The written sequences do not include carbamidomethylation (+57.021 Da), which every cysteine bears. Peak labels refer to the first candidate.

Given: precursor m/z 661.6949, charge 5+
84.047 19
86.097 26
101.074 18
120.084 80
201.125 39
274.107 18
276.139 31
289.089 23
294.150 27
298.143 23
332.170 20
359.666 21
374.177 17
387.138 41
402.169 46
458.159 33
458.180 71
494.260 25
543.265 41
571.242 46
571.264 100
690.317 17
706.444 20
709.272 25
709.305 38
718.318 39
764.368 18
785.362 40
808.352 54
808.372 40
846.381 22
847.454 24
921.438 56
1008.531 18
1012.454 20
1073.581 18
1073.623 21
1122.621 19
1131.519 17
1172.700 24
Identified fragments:
m/z 387.14: b3
m/z 571.26: b5
m/z 718.32: b6
m/z 846.38: b7
m/z 86.10: imm. L/I
m/z 120.08: imm. F
Hits:
#1 CPEALFQPCFLGMESCGIHETTFNSIMK (60%)
Measured neutral mass: 3303.438 Da

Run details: The sample was prepared from Homo sapiens. Enzymatic digestion was performed using trypsin. MS/MS acquired on TripleTOF 5600.